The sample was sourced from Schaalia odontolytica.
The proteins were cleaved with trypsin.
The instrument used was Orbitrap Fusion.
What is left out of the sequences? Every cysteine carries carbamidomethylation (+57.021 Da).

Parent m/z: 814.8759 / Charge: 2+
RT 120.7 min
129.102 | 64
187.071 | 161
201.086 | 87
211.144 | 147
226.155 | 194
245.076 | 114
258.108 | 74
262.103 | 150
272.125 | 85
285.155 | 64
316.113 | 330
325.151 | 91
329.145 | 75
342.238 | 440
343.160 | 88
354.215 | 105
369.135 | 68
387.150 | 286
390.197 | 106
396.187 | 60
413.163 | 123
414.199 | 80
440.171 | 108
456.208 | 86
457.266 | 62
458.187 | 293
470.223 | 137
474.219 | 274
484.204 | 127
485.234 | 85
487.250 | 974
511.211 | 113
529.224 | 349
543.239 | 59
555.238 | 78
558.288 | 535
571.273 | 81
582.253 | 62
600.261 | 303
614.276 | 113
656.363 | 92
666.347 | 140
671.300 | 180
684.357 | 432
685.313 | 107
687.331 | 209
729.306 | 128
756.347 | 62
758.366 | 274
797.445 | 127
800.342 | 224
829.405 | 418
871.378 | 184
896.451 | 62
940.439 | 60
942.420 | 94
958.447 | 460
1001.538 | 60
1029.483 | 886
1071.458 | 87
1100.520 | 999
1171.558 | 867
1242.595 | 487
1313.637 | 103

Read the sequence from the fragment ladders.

At charge 2+, a precursor m/z of 814.8759 gives a neutral mass of 1627.737 Da.

y ladder (C-terminus first), start = water + proton (19.018):
y2 262.103: +243.085 = a mass that would fit D + Q, or E + N, or G + W
y3 390.197: +128.094 = K
y4 487.250: +97.053 = P
y5 558.288: +71.038 = A
y6 687.331: +129.043 = E
y7 758.366: +71.035 = A
y8 829.405: +71.039 = A
y9 958.447: +129.042 = E
y10 1029.483: +71.036 = A
y11 1100.520: +71.037 = A
y12 1171.558: +71.038 = A
y13 1242.595: +71.037 = A
y14 1313.637: +71.042 = A
Gap between the last y ion and the whole peptide (MH+): 315.11 = a mass that would fit E + W

Reading from the N-terminal end, the b series starts at a proton (1.007):
b? 187.071: +186.064 = a mass that would fit W, or A + D, or E + G
b? 316.113: +129.042 = E
b? 387.150: +71.037 = A
b? 458.187: +71.037 = A
b? 529.224: +71.037 = A
b? 600.261: +71.037 = A
b? 671.300: +71.039 = A
b? 800.342: +129.042 = E
b? 871.378: +71.036 = A
b? 942.420: +71.042 = A
b? 1071.458: +129.038 = E

From these steps alone: (186.064 Da)EAAAAAEAAEAPK(243.085 Da).

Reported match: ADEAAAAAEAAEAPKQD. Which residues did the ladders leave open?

186.064 = AD (calculated 186.064)
243.085 = QD (calculated 243.086)
Peptide mass: 1627.733 Da (calculated).

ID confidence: 99%
Peak annotations:
mz,ion
187.07,b_2
201.09,int(EA)
226.16,int(PK)
245.08,y_2-NH3
262.10,y_2
272.13,int(EAA)
285.16,int(AAAA)
316.11,b_3
343.16,int(EAAA)
354.22,int(PKQ)
387.15,b_4
390.20,y_3
458.19,b_5
470.22,y_4-NH3
487.25,y_4
511.21,b_6-H2O
529.22,b_6
558.29,y_5
582.25,b_7-H2O
600.26,b_7
671.30,b_8
687.33,y_6
758.37,y_7
800.34,b_9
829.41,y_8
871.38,b_10
940.44,y_9-H2O
942.42,b_11
958.45,y_9
1029.48,y_10
1071.46,b_12
1100.52,y_11
1171.56,y_12
1242.60,y_13
1313.64,y_14